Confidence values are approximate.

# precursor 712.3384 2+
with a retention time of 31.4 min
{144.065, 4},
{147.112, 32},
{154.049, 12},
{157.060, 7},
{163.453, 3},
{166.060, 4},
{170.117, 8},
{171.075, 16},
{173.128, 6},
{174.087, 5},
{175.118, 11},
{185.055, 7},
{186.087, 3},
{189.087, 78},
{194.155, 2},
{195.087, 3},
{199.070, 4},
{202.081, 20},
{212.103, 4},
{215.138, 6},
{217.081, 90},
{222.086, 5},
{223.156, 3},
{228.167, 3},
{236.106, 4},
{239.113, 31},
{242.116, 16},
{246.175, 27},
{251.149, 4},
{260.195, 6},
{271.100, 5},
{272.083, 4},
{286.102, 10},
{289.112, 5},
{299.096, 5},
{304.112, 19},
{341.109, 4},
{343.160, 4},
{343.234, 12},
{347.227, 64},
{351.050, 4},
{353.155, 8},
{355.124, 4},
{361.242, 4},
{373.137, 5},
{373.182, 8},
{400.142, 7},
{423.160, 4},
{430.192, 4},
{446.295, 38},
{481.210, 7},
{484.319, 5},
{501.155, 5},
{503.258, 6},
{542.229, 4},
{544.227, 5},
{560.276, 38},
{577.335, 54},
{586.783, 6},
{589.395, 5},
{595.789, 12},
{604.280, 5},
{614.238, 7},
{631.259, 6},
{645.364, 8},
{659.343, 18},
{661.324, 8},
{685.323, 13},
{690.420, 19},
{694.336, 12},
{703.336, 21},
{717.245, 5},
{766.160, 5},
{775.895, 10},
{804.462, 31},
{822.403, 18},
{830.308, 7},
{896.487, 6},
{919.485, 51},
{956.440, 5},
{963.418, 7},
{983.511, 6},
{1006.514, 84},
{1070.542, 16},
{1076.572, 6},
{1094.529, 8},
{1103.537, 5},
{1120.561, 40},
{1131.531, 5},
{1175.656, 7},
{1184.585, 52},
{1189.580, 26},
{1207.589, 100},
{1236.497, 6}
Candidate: SESNSDNLMVTVK
Match probability: 0.99
Alternative assignments: none
Chemical formula: C57H98N16O24S
Bond coverage: 10 of 12
Observed mass: 1422.662 Da
Assignments: 147.112 = y1; 347.227 = y3; 446.295 = y4; 577.335 = y5; 690.420 = y6; 804.462 = y7; 919.485 = y8; 1006.514 = y9; 1120.561 = y10; 1207.589 = y11; 217.081 = b2; 304.112 = b3; 228.167 = y2-H2O; 1103.537 = y10-NH3; 1189.580 = y11-H2O; 595.789 = y11-NH3²⁺; 199.070 = b2-H2O; 286.102 = b3-H2O; 400.142 = b4-H2O; 830.308 = b8-NH3; 189.087 = a2; 703.336 = p-H2O²⁺; 174.087 = int. SN-CO; 202.081 = int. SN; 271.100 = int. SNS-H2O; 289.112 = int. SNS; 343.160 = int. DNL; 430.192 = int. SDNL

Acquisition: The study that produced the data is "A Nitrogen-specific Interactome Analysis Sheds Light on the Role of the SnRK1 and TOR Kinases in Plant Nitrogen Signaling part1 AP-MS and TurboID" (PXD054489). Species of origin: Arabidopsis thaliana. The sample: strain: PSB-D cell culture; material: cell suspension culture cells. Protein cleavage by trypsin. The mass spectrometer was Q Exactive.